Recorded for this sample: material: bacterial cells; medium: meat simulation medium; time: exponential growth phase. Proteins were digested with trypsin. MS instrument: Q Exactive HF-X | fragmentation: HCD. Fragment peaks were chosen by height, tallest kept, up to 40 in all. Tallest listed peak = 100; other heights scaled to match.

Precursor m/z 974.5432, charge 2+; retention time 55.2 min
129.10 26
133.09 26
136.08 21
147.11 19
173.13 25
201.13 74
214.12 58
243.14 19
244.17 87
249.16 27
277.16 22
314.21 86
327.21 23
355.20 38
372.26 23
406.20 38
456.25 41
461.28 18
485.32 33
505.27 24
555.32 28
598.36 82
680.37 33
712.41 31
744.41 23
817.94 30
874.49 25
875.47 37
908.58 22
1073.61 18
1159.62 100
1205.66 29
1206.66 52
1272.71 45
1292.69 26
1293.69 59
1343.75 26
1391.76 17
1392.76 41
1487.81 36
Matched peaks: y1 +K (147.11); y2 +P (244.17); y3 +K (372.26); y5 +PE (598.36); y6 +N (712.41); y7 +Y (875.47); y10 +GNI (1159.62); y11 +L (1272.71); y13 +SQ (1487.81); y13 2+ (744.41); y14 2+ +F (817.94); y15 2+ +L (874.49); b2 +SL (201.13); b3 +L (314.21); b4 +F (461.28); b10 (1073.61); y1-H2O (129.10); a2 (173.13); int. IY-CO (249.16); int. IY (277.16); int. PEK (355.20); immonium Y (136.08)
Call: SLLFSQLGNIYNPEKPK
P(correct): 0.99
Calculated monoisotopic mass: 1947.0466 Da
Error: +13.0 ppm
Matched intensity: 60%
Backbone bonds with an ion: 11 of 16
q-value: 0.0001
Residues the ladder does not order: S1-L2, S5-Q6, G8-I10, P13-E14